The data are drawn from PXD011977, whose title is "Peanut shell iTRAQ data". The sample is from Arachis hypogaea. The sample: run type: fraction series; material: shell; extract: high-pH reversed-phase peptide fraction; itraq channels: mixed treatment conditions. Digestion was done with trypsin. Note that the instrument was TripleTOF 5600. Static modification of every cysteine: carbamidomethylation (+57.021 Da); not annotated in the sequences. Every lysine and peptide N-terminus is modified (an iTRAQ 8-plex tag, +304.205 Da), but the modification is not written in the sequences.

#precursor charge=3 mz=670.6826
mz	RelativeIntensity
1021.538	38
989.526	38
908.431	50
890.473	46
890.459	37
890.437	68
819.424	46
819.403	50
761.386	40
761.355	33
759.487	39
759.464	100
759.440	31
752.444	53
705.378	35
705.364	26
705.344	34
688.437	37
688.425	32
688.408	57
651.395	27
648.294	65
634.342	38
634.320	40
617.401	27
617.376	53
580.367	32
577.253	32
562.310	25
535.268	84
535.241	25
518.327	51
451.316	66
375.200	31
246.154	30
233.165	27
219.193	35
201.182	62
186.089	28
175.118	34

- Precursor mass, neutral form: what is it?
  Multiplying (m/z − 1.00728) by 3 gives a neutral mass of 2009.026 Da.

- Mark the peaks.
  175.12 y1 +R, 246.15 y2 +A, 375.20 y3 +E, 577.25 y5 +SD, 648.29 y6 +A, 761.39 y7 +L, 908.43 y8 +F, 1021.54 y9 +L, 535.27 b2 +DD, 634.34 b3 +V, 705.38 b4 +A, 819.42 b5 +N, 890.46 b6 +A, 989.53 b7 +V, 890.44 y8-H2O

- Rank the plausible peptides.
  1. DDVANAVLFLASDEAR (0.99)

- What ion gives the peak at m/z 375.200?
  Identity of m/z 375.200: y3 - the last 3 residues (EAR), charge 1+.

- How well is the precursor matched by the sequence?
  Taking 670.6864 as the calculated m/z, the error equals -5.6 ppm.